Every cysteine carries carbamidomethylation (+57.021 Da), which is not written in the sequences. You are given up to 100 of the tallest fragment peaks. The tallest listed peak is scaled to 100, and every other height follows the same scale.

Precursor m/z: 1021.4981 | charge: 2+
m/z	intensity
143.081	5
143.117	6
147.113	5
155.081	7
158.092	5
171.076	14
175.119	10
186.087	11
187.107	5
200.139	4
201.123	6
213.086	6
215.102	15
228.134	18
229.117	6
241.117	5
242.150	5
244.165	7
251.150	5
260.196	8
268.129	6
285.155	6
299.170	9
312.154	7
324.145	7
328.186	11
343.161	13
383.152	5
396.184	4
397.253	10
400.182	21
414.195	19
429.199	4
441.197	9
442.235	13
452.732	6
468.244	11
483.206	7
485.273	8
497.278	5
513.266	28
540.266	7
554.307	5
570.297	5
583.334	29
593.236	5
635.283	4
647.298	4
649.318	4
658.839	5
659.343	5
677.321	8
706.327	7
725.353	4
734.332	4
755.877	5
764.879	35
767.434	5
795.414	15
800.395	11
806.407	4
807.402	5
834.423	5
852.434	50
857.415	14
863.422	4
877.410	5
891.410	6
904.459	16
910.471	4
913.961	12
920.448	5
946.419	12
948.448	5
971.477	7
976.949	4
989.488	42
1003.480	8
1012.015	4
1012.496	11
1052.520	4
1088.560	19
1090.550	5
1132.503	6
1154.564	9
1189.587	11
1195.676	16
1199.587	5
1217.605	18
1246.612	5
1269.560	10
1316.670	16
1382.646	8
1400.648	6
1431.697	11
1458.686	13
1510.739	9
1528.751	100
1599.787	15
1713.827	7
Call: VDINAPDVEVHGPDWHLK as its M+1 isotope
How sure: probable, 90%
Modified residues: none
Chemical formula: C92H137N25O28
Protein's organism: Homo sapiens
Measured neutral mass: 2040.982 Da (M+1 peak)
Residues whose order the peaks leave open: P13-D14
Matched peaks: [(147.113, "y1+"), (155.081, "internal-GP"), (158.092, "internal-NA-CO"), (186.087, "internal-NA"), (187.107, "a2+"), (200.139, "internal-IN-CO"), (201.123, "internal-DI-CO"), (213.086, "internal-PD"), (215.102, "b2+"), (228.134, "internal-IN"), (229.117, "internal-DI"), (251.150, "internal-HL"), (260.196, "y2+"), (299.170, "internal-INA"), (312.154, "internal-PDV"), (324.145, "internal-WH"), (328.186, "b3+"), (343.161, "internal-DIN"), (397.253, "y3+"), (414.195, "internal-DINA"), (441.197, "internal-PDVE"), (485.273, "a5+"), (513.266, "b5+"), (540.266, "internal-PDVEV"), (583.334, "y4+"), (658.839, "y11++"), (659.343, "y11++ 13C"), (677.321, "internal-PDVEVH"), (725.353, "b7+"), (755.877, "y13-H2O++"), (764.879, "y13++"), (795.414, "y6+"), (800.395, "y14++"), (806.407, "b8-H2O+"), (834.423, "y7-H2O+"), (852.434, "y7+"), (857.415, "y15++"), (891.410, "b16++"), (913.961, "y16++"), (971.477, "y17++"), (989.488, "y8+"), (1012.496, "p-NH3++"), (1052.520, "b10+"), (1088.560, "y9+"), (1189.587, "b11+"), (1199.587, "y10-H2O+"), (1217.605, "y10+"), (1246.612, "b12+"), (1316.670, "y11+"), (1431.697, "y12+"), (1458.686, "b14+"), (1510.739, "y13-H2O+"), (1528.751, "y13+"), (1599.787, "y14+"), (1713.827, "y15+")]

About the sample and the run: The sample under study is from Homo sapiens. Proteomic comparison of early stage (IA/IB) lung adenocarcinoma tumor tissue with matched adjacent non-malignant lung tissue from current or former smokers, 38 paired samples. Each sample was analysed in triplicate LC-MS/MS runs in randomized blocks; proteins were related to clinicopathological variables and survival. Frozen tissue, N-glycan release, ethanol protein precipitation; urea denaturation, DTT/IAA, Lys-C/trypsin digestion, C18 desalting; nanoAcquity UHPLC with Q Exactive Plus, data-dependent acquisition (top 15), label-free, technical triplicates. Sample conditions: material: lung tissue; clinical group: adjacent non-malignant lung tissue; method: nanoLC-MS/MS, Q Exactive Plus, data-dependent, label-free. Digested with trypsin. Spectra were acquired by HCD fragmentation.